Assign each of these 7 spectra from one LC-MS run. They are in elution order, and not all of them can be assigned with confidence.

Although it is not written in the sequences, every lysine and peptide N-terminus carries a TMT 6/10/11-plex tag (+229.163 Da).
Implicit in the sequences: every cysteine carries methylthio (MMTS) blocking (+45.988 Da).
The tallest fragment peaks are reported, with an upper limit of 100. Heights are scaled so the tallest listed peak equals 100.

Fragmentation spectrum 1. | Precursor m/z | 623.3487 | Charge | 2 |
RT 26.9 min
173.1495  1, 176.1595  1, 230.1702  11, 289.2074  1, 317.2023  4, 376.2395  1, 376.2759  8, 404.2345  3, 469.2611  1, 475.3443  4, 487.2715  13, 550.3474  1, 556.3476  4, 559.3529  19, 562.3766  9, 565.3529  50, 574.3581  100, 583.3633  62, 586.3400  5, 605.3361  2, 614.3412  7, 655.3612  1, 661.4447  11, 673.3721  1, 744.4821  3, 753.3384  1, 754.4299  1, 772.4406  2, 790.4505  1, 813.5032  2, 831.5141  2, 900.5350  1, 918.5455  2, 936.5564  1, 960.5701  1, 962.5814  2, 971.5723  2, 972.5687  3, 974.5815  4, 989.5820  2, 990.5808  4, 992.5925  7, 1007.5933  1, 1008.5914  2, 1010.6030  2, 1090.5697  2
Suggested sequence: SST[Phospho]VSVK, high, 98%
Bonds covered: 6 of 6
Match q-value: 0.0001
Observed mass: 1244.683 Da
Order not shown by the fragments: none
Peak assignments: 230.1702 tag ion; 289.2074 a1; 317.2023 b1; 376.2395 a2; 376.2759 y1; 404.2345 b2; 475.3443 y2; 487.2715 b3-H3PO4; 562.3766 y3; 574.3581 precursor-H3PO4 2+; 586.3400 b4-H3PO4; 614.3412 precursor-H2O 2+; 661.4447 y4; 673.3721 b5-H3PO4; 744.4821 y5-H3PO4; 753.3384 b5-H2O; 772.4406 b6-H3PO4; 831.5141 y6-H3PO4

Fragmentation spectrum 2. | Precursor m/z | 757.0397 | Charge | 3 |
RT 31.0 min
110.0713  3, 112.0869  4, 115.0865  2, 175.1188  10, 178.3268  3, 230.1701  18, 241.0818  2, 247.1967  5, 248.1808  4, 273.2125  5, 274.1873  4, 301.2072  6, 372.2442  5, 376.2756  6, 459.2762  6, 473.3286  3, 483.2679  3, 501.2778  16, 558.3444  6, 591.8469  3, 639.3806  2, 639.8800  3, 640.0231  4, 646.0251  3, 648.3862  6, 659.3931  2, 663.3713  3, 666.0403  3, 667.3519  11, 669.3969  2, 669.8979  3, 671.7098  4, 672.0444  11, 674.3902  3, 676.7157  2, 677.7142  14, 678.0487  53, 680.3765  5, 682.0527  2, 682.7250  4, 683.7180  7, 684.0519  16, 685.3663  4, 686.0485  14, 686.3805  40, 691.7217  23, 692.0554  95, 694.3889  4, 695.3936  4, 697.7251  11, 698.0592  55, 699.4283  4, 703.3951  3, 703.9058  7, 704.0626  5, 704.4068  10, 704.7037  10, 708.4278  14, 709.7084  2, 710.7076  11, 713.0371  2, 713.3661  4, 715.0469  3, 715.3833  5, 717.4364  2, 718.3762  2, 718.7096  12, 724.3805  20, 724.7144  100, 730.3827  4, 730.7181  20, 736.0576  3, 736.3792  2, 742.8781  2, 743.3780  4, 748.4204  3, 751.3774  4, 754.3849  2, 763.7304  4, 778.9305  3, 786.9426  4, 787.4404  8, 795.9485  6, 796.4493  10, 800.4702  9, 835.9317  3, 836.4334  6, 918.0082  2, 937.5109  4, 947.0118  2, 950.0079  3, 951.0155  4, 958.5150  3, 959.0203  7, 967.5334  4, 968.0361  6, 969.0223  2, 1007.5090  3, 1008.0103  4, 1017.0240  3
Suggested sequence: AASVELPQRRS[Phospho]PS[Phospho]PGATR, fairly high, 90%
Bonds covered: 8 of 17
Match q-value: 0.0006
Source protein: Striated muscle-specific serine/threonine-protein kinase (Speg, Q62407)
Species: Mus musculus
Observed mass: 2268.097 Da
Order not shown by the fragments: E5-L6, P7-R10, S11-S13, P14-T17
Peak assignments: 112.0869 immonium R-NH3; 175.1188 y1; 230.1701 tag ion; 273.2125 a1; 301.2072 b1; 372.2442 b2; 459.2762 b3; 483.2679 y5-H2O; 501.2778 y5; 558.3444 b4; 667.3519 y7-H3PO4; 669.3969 b10 2+; 669.8979 b10 2+ M+1; 703.9058 b11-H3PO4 2+; 704.4068 b11-H3PO4 2+ M+1; 724.3805 precursor-H3PO4 3+; 742.8781 y13-H3PO4 2+; 743.3780 y13-H3PO4 2+ M+1; 800.4702 b6; 835.9317 b13-H3PO4 2+; 836.4334 b13-H3PO4 2+ M+1

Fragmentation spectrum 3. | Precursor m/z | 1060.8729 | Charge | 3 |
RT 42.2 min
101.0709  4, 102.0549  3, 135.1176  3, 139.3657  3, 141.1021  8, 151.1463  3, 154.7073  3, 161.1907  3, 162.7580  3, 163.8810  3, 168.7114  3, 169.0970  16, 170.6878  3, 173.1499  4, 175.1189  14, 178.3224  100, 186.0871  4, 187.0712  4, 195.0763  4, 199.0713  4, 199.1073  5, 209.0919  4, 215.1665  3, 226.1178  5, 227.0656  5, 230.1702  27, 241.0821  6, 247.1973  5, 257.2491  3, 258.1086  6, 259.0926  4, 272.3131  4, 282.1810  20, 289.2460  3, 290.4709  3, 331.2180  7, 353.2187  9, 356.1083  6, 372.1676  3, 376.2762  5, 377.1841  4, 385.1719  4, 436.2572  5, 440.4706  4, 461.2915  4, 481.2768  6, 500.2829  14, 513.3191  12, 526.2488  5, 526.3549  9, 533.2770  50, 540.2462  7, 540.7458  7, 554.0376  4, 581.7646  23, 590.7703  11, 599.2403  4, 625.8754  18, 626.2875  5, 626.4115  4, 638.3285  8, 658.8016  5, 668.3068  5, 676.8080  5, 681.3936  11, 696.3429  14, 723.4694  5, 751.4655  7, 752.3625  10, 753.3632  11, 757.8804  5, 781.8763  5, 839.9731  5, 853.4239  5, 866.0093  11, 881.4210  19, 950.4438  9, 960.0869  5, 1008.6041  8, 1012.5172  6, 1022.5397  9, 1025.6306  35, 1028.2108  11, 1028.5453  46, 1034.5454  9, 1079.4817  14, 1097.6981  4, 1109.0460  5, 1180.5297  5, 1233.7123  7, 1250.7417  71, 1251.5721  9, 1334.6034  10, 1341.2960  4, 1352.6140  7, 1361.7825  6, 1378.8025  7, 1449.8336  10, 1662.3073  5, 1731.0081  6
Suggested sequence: TSDYGQS[Phospho]ETATPALAQPQPAKPVER, fairly high, 95%
Bonds covered: 12 of 24
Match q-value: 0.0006
Observed mass: 3179.597 Da
Order not shown by the fragments: S2-D3, S7-T11, P12-L14, P17-Q18, P19-K21, P22-E24
Peak assignments: 101.0709 immonium Q; 102.0549 immonium E; 175.1189 y1; 230.1702 tag ion; 282.1810 internal PAL; 331.2180 b1; 353.2187 internal PALA; 481.2768 internal PALAQ; 500.2829 y4; 513.3191 y7 2+; 526.3549 internal PAK; 533.2770 b3; 625.8754 y9 2+; 681.3936 y10-NH3 2+; 696.3429 b4; 751.4655 internal PQPAK; 753.3632 b5; 853.4239 a6; 866.0093 y14 2+; 881.4210 b6; 950.4438 b7-H3PO4; 1008.6041 y7-NH3; 1025.6306 y7; 1028.2108 precursor-H3PO4 3+; 1079.4817 b8-H3PO4; 1180.5297 b9-H3PO4; 1233.7123 y9-NH3; 1250.7417 y9; 1251.5721 b10-H3PO4; 1352.6140 b11-H3PO4; 1361.7825 y10-NH3; 1378.8025 y10; 1449.8336 y11; 1731.0081 y14

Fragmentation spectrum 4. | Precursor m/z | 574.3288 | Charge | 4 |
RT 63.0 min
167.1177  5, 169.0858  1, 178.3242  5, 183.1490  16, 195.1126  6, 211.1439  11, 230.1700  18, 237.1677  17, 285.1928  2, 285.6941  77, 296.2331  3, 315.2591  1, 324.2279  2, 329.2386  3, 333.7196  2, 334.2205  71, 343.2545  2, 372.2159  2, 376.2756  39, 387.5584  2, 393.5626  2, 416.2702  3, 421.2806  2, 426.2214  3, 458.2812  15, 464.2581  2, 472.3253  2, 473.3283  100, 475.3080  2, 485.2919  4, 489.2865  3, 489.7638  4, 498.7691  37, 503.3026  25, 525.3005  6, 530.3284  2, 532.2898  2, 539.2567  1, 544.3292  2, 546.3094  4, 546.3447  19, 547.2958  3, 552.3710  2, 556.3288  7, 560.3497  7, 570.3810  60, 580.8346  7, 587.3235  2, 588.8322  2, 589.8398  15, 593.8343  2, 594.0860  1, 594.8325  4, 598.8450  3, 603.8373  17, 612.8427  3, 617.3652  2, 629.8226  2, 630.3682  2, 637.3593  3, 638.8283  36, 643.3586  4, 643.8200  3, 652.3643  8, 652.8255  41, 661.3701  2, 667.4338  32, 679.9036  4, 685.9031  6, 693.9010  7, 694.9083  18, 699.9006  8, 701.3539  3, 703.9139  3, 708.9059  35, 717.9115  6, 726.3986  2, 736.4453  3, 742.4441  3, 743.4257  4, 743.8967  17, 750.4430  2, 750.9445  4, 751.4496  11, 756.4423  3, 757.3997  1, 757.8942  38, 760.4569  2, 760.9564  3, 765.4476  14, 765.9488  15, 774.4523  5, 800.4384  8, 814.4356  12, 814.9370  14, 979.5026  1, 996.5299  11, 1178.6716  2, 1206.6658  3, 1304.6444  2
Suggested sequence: LDERPSS[Phospho]PIPLLPPPK, fairly high, 95%
Bonds covered: 13 of 15
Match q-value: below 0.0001
Observed mass: 2293.286 Da
Order not shown by the fragments: P5-S6, S7-P8
Peak assignments: 167.1177 internal PP-CO; 183.1490 internal PI-CO; 195.1126 internal PP; 211.1439 internal PI; 230.1700 tag ion; 237.1677 y2 2+; 285.6941 y3 2+; 315.2591 a1; 324.2279 internal IPL; 334.2205 y4 2+; 343.2545 b1; 372.2159 b4 2+; 376.2756 y1; 421.2806 internal PIPL; 458.2812 b2; 464.2581 b6 2+; 473.3283 y2; 498.7691 b7-H3PO4 2+; 547.2958 b8-H3PO4 2+; 552.3710 y8 2+; 570.3810 y3; 587.3235 b3; 603.8373 b9-H3PO4 2+; 643.8200 b9-H2O 2+; 652.3643 b10-H3PO4 2+; 652.8255 b9 2+; 667.4338 y4; 701.3539 b10 2+; 708.9059 b11-H3PO4 2+; 726.3986 b4-NH3; 743.4257 b4; 757.8942 b11 2+; 765.4476 b12-H3PO4 2+; 765.9488 b12-H3PO4 2+ M+1; 814.4356 b12 2+; 814.9370 b12 2+ M+1; 996.5299 b7-H3PO4; 1206.6658 b9-H3PO4; 1304.6444 b9

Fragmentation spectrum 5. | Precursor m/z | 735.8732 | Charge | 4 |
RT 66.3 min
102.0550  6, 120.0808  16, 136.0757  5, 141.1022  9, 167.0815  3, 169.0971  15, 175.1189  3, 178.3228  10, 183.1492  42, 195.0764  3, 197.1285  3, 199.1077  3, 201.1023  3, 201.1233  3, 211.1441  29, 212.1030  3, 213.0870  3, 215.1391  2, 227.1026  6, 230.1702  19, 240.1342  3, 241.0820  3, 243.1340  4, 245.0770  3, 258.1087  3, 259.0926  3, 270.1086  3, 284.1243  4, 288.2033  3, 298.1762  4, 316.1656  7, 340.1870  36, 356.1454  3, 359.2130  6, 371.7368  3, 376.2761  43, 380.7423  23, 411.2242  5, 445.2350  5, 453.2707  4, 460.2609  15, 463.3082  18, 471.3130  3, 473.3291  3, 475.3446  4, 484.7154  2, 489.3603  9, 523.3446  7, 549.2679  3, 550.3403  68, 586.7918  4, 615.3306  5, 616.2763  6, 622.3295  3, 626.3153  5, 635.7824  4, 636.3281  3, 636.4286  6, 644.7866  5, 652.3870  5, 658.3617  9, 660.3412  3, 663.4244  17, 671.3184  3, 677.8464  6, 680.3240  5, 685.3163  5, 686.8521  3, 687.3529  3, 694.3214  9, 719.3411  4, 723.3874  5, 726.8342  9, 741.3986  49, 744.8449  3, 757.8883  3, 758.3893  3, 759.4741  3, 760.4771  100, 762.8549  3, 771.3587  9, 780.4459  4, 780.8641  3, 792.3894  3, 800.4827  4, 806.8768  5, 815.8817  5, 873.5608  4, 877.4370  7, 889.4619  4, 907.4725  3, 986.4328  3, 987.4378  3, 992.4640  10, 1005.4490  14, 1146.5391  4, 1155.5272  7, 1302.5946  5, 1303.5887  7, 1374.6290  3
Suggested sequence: ETPTT[Phospho]PS[Phospho]PEGVTAAPLEIPISSK, high, 98%
Bonds covered: 9 of 22
Source protein: Nascent polypeptide-associated complex subunit alpha, muscle-specific form (Naca, P70670)
Species: Mus musculus
Observed mass: 2939.464 Da
Order not shown by the fragments: P3-T4, T5-E17
Peak assignments: 102.0550 immonium E; 141.1022 internal AP-CO; 169.0971 internal AP; 183.1492 internal PL-CO; 199.1077 internal TP; 201.1233 internal VT; 211.1441 internal PL; 215.1391 internal LE-CO; 227.1026 internal PE; 230.1702 tag ion; 240.1342 internal AAP; 243.1340 internal LE; 284.1243 internal PEG; 298.1762 internal PIS; 340.1870 internal PLE; 359.2130 b1; 371.7368 y5-H2O 2+; 376.2761 y1; 380.7423 y5 2+; 411.2242 internal APLE; 453.2707 internal PLEI; 460.2609 b2; 463.3082 y2; 550.3403 y3; 658.3617 b4; 663.4244 y4; 741.3986 b5-H3PO4; 760.4771 y5; 873.5608 y6; 1005.4490 b7-H3PO4

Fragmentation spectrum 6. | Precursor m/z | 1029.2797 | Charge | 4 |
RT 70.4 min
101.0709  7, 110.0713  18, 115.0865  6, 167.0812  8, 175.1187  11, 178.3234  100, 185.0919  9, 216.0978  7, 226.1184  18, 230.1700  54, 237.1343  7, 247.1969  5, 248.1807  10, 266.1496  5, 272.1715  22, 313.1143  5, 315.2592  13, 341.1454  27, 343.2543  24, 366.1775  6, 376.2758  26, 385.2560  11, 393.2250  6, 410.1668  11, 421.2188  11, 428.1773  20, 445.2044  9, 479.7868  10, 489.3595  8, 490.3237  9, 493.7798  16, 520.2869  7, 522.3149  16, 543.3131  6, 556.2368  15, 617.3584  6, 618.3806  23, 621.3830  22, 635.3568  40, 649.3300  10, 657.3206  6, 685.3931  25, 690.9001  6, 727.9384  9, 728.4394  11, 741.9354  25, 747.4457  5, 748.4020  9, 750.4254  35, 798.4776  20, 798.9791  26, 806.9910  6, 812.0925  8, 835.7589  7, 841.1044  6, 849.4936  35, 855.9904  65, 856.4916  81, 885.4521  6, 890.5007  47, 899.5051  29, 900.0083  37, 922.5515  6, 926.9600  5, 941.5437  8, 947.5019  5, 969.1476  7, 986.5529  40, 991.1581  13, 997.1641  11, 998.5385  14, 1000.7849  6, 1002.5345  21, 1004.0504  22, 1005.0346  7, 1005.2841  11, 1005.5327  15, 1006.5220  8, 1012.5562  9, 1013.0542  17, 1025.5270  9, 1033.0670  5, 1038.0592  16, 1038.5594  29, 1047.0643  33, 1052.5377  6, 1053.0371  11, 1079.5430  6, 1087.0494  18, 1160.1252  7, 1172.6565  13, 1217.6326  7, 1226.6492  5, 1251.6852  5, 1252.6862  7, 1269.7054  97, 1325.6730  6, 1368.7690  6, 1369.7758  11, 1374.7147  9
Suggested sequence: LFQPSRPSLNLLDSPES[Phospho]PQDSQVPSVHVEVHLPR, low, 60% / LFQPSRPSLNLLDS[Phospho]PESPQDSQVPSVHVEVHLPR, very low, 30% / LFQPSRPSLNLLDSPESPQDS[Phospho]QVPSVHVEVHLPR, very low, 5%
Source protein: Phosphorylase b kinase regulatory subunit alpha, skeletal muscle isoform (Phka1, P18826)
Species: Mus musculus
Observed mass: 4113.090 Da
Peak assignments (best match): 101.0709 immonium Q; 110.0713 immonium H; 167.0812 internal PS-H2O; 175.1187 y1; 185.0919 internal PS; 216.0978 internal SQ; 226.1184 internal QP; 230.1700 tag ion; 237.1343 internal VH; 272.1715 y2; 315.2592 a1; 341.1454 internal PQD; 343.2543 b1; 366.1775 internal HVE; 385.2560 y3; 421.2188 internal PSVH; 428.1773 internal PQDS; 479.7868 b6 2+; 490.3237 b2; 493.7798 y8 2+; 520.2869 internal PSVHV; 522.3149 y4; 543.3131 y9 2+; 556.2368 internal PQDSQ; 618.3806 b3; 621.3830 y5; 635.3568 y11 2+; 649.3300 internal PSVHVE; 685.3931 b10 2+; 741.9354 b11 2+; 750.4254 y6; 798.4776 b12 2+; 798.9791 b12 2+ M+1; 849.4936 y7; 855.9904 b13 2+; 856.4916 b13 2+ M+1; 890.5007 b14-H2O 2+; 899.5051 b14 2+; 900.0083 b14 2+ M+1; 941.5437 b6-NH3; 986.5529 y8; 1012.5562 b16 2+; 1013.0542 b16 2+ M+1; 1047.0643 b17-H3PO4 2+; 1087.0494 b17-H2O 2+; 1172.6565 y10; 1251.6852 y11-H2O; 1252.6862 y11-NH3; 1269.7054 y11; 1368.7690 y12; 1369.7758 b10

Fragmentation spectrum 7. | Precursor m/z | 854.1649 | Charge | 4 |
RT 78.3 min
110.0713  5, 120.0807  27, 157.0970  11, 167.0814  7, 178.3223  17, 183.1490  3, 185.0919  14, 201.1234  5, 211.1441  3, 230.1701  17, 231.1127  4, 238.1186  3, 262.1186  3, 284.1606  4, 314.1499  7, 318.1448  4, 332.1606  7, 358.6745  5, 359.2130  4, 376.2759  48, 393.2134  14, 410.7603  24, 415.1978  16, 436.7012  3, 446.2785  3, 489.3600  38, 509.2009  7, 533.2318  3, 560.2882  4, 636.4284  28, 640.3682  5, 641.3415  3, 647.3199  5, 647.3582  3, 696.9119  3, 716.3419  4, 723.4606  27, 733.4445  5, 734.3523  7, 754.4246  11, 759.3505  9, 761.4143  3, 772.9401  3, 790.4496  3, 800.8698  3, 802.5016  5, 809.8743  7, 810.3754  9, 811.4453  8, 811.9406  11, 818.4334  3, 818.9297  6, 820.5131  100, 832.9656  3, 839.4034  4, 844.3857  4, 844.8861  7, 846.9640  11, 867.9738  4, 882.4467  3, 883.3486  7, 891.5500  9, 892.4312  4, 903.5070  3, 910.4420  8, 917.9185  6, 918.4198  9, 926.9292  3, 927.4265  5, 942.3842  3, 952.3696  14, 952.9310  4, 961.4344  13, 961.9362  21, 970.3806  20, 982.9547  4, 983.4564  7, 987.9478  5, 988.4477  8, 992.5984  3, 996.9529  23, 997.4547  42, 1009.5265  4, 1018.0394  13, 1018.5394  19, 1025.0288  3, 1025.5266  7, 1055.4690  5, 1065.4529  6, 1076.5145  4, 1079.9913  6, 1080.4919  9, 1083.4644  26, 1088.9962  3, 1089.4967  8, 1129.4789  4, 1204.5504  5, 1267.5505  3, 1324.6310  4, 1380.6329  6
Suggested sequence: ESNSSCSLPSLHTS[Phospho]FSAPSFTAPSFLK, medium, 70% / ESNSSCSLPSLHT[Phospho]SFSAPSFTAPSFLK, very low, 20% / ESNSSCSLPSLHTSFS[Phospho]APSFTAPSFLK, very low, 5%
Source protein: TBC1 domain family member 4 (Tbc1d4, Q8BYJ6)
Species: Mus musculus
Observed mass: 3412.630 Da
Peak assignments (best match): 110.0713 immonium H; 120.0807 immonium F; 157.0970 internal PS-CO; 167.0814 internal PS-H2O; 183.1490 internal LP-CO; 185.0919 internal PS; 201.1234 internal SL; 211.1441 internal LP; 230.1701 tag ion; 314.1499 internal PSF-H2O; 332.1606 internal PSF; 359.2130 b1; 376.2759 y1; 410.7603 y5 2+; 446.2785 y6 2+; 489.3600 y2; 560.2882 b3; 636.4284 y3; 647.3199 b4; 716.3419 b5-H2O; 723.4606 y4; 734.3523 b5; 759.3505 b12 2+; 800.8698 b13-H2O 2+; 802.5016 y5-H2O; 809.8743 b13 2+; 810.3754 b13 2+ M+1; 820.5131 y5; 844.3857 b14-H3PO4 2+; 844.8861 b14-H3PO4 2+ M+1; 883.3486 b6; 891.5500 y6; 917.9185 b15-H3PO4 2+; 918.4198 b15-H3PO4 2+ M+1; 942.3842 a7; 952.3696 b7-H2O; 961.4344 b16-H3PO4 2+; 961.9362 b16-H3PO4 2+ M+1; 970.3806 b7; 992.5984 y7; 996.9529 b17-H3PO4 2+; 997.4547 b17-H3PO4 2+ M+1; 1055.4690 a8; 1065.4529 b8-H2O; 1083.4644 b8; 1088.9962 b19-H3PO4 2+; 1129.4789 b19-NH3 2+; 1267.5505 b10; 1380.6329 b11

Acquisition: Species sampled: Mus musculus. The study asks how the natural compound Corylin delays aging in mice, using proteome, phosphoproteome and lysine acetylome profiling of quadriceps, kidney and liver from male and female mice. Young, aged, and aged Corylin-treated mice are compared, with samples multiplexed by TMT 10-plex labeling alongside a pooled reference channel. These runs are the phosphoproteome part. Recorded for this sample: strain: C57BL/6J; material: quadriceps muscle; extract: TiO2 phosphopeptide enrichment (acetyl-lysine flow-through); sex: male; mixed groups: young, aged, aged + Corylin, pooled reference. Digestion protease: trypsin. Tandem mass spectra were obtained on Orbitrap Fusion Lumos.